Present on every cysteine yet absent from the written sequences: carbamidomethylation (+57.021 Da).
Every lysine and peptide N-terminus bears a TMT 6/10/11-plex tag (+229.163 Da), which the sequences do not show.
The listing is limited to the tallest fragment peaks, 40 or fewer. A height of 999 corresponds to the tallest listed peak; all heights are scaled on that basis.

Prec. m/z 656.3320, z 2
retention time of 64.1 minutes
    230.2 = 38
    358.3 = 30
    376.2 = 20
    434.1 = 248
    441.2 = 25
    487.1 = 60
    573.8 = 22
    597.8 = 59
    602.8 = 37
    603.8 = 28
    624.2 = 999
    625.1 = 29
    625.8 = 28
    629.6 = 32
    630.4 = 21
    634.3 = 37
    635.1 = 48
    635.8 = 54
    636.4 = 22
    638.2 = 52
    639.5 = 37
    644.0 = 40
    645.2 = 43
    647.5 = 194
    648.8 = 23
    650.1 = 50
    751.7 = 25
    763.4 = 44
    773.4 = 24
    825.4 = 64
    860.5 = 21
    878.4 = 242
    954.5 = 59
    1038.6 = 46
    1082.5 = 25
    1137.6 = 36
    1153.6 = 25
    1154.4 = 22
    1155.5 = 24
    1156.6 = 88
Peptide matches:
* QEYIDCVR, 0.99
Mods: only the fixed ones; Molecular formula: C53[13C]4H91N14[15N]O18S; Bond coverage: 7 of 7; Protein: Uncharacterized protein (PAPYR_205, A0ABQ8V1M0)
What each peak is: 434.1 y3; 878.4 b5; 647.5 p-H2O 2+; 825.4 y6; 487.1 b2; 954.5 y7; 650.1 b3; 1038.6 b6; 763.4 b4; 1137.6 b7; 358.3 b1; 860.5 b5-H2O

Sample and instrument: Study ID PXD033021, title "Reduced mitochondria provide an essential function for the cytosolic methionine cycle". The sample comes from Paratrimastix pyriformis. Protease for the digest: trypsin. The peptide ions were fragmented by CID; the mass spectrometer was Orbitrap Fusion. Fragment tolerance: 0.5 m/z.